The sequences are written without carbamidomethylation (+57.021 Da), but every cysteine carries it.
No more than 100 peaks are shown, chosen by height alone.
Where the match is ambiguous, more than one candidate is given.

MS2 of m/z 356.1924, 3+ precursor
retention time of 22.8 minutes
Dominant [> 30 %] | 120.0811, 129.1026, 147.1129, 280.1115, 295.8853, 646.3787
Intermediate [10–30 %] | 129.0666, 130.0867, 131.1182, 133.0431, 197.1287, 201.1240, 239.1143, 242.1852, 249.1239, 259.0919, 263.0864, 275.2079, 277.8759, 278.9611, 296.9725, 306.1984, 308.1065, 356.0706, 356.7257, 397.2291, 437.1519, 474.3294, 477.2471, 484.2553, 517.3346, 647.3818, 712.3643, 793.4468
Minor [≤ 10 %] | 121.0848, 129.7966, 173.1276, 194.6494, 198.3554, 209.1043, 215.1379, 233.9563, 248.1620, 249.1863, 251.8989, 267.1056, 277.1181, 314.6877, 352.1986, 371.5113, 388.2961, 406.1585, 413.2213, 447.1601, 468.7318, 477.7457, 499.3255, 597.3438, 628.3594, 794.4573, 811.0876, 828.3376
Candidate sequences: {"LCFEELKK": "99%"}
Mods: only the fixed ones
Elemental formula: C48H79N11O14S
Calculated mass: 1065.5529 Da
Precursor error: +2.3 ppm
Order not shown by the fragments: none
Interpreted peaks:
m/z 120.0811: imm F
m/z 121.0848: imm F iso1
m/z 129.1026: y_1-18
m/z 130.0867: y_1-17
m/z 133.0431: imm C(cam)
m/z 147.1129: y_1
m/z 194.6494: y_3(2+)
m/z 275.2079: y_2
m/z 314.6877: y_5-18(2+)
m/z 388.2961: y_3
m/z 397.2291: y_6(2+)
m/z 406.1585: internal FEE
m/z 437.1519: internal CFE
m/z 468.7318: y_7-17(2+)
m/z 477.2471: y_7(2+)
m/z 477.7457: y_7(2+) iso1
m/z 499.3255: y_4-18
m/z 517.3346: y_4
m/z 646.3787: y_5
m/z 647.3818: y_5 iso1
m/z 793.4468: y_6
m/z 794.4573: y_6 iso1

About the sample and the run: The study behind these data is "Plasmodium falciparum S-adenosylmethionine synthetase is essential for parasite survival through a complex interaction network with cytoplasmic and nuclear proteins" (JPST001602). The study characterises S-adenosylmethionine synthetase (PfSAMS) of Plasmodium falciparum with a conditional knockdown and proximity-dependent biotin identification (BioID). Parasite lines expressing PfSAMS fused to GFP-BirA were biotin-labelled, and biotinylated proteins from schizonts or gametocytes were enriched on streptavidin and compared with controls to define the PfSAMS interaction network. Experimental condition: organism: Plasmodium falciparum; strain: NF54; extract: streptavidin pull-down of biotinylated proteins; method: nanoLC-MS/MS Orbitrap Exploris 480 DDA positive mode. Digestion enzyme: trypsin. Frag. method: HCD.